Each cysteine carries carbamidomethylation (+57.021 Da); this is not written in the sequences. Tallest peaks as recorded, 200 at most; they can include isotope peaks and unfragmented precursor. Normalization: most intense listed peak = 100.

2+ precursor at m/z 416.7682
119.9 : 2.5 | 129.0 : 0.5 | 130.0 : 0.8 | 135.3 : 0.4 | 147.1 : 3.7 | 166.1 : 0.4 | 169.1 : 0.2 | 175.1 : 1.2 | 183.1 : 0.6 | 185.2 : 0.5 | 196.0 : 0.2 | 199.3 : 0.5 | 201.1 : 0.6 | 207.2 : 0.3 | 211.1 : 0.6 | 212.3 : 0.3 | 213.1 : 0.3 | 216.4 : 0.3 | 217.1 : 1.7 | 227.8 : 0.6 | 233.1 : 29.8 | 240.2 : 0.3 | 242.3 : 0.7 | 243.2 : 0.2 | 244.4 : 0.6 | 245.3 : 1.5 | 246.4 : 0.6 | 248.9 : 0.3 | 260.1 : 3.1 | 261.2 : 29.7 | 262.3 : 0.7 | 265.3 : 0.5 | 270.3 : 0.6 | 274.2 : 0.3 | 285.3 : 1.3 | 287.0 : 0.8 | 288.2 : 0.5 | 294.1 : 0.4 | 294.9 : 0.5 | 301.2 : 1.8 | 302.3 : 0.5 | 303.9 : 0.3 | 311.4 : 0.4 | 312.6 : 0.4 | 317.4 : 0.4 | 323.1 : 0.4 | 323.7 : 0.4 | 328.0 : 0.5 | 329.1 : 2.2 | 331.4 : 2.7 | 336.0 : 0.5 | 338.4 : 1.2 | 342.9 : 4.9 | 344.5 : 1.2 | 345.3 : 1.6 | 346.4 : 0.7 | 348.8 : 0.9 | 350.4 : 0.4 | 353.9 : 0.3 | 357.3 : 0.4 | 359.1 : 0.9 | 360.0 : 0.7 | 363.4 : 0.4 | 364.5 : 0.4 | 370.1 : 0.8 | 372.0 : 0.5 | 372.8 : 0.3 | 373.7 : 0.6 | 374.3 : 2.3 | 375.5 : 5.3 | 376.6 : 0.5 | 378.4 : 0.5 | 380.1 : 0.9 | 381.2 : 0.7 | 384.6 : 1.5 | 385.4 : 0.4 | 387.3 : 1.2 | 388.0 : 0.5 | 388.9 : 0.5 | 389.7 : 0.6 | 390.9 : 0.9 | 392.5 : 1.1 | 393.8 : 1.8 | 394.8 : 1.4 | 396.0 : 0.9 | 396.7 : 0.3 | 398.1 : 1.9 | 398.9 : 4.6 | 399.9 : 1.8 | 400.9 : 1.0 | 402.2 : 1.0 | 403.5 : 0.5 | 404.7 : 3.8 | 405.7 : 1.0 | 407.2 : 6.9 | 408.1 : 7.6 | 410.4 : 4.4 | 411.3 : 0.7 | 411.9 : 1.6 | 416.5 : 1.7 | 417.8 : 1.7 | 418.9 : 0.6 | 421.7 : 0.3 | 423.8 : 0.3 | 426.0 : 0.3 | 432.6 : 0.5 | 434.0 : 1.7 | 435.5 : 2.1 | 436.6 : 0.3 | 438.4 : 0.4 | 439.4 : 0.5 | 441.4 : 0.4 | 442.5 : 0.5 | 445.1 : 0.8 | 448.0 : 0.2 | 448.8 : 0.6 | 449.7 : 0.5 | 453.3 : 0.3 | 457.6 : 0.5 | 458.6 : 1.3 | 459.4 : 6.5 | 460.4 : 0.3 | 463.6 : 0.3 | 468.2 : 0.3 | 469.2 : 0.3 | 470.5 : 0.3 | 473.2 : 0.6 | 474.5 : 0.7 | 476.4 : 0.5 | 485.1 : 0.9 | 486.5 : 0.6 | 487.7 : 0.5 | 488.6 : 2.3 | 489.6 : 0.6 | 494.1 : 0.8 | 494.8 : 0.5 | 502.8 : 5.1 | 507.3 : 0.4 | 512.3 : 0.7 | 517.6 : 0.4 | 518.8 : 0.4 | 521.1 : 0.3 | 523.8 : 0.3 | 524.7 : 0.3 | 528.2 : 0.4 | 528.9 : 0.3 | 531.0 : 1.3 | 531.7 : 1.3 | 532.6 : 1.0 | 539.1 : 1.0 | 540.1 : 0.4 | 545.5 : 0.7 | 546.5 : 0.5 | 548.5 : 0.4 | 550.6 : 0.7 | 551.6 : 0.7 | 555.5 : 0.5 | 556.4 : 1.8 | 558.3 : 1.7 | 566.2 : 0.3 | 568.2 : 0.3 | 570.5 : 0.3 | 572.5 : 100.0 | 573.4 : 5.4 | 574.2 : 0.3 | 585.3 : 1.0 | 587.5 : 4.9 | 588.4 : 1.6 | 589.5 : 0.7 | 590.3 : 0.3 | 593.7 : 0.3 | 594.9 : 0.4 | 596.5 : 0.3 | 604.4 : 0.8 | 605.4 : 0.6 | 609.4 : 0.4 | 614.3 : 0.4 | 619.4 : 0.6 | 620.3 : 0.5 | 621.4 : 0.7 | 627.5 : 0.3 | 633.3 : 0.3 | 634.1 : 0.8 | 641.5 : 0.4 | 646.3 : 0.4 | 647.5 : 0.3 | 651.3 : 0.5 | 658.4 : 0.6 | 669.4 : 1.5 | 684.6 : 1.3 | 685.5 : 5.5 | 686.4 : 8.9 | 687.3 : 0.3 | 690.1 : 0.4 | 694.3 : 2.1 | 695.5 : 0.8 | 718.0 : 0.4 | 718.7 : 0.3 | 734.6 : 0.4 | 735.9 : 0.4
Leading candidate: FLLQAIK
Confidence: 0.99
Could also be: none close
Formula: C41H69N9O9 | Calculated mass: 831.5218 Da | Error: +0.0 ppm | Bonds covered: 6 of 6 | Neutral mass: 831.522 Da
Assigned peaks: 147.1 -> y1 | 233.1 -> a2 | 260.1 -> y2 | 261.2 -> b2 | 331.4 -> y3 | 374.3 -> b3 | 459.4 -> y4 | 460.4 -> y4 iso1 | 572.5 -> y5 | 685.5 -> y6 | 686.4 -> b6 | 687.3 -> b6 iso1

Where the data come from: The study uses proteomics to examine how plant-derived smoke promotes the growth of soybean. Conditions of this sample: organism: Glycine max (soybean). Proteolysis was carried out with trypsin. Acquired on LTQ Orbitrap. MS2 resolution: low (0.5 m/z tolerance).